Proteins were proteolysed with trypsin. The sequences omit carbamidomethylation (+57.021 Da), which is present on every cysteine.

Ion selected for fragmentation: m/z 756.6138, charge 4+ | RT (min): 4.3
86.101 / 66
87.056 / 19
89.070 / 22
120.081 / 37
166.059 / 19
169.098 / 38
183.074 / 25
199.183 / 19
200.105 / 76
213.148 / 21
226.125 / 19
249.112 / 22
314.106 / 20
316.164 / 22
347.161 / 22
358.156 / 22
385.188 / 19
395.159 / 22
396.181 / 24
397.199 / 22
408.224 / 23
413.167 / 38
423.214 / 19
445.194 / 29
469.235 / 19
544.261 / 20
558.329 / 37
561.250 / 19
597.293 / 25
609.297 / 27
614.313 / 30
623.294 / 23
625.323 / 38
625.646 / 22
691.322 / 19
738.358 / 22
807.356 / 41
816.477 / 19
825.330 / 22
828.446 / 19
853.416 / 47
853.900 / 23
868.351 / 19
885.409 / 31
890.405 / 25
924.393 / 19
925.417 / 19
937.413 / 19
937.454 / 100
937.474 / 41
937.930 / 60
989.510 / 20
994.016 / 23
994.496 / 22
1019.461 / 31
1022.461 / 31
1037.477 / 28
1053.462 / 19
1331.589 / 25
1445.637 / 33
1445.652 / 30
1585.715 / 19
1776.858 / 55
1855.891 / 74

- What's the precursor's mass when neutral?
  Using (m/z − 1.00728) × 4, the mass is 3022.426 Da.

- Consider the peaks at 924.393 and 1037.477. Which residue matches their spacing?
  The gap amounts to 113.084; the matching residue is leucine or isoleucine (L/I) at residue mass 113.084.

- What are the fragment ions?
  y5+	609.297
y7+	885.409
y8+	1022.461
y11+	1331.589
y12+	1445.652
y14++	853.416
y15+	1776.858
y16++	937.454
b2+	200.105
b5+	623.294
b7+	825.330
b8+	924.393
b9+	1037.477
y16-H2O+	1855.891
b2-NH3+	183.074
internal PAF	316.164
imm N	87.056
imm F	120.081

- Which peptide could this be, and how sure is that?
  AQFFEN[Deamidated]SVLLPAFINAHTHFEFSNNK, good, 90%

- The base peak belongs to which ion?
  What appears at m/z 937.454 is y16++, namely the last 16 residues (PAFINAHTHFEFSNNK), charge 2+.

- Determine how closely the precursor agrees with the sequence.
  From the calculated m/z, 756.6226, an error of -11.7 ppm follows.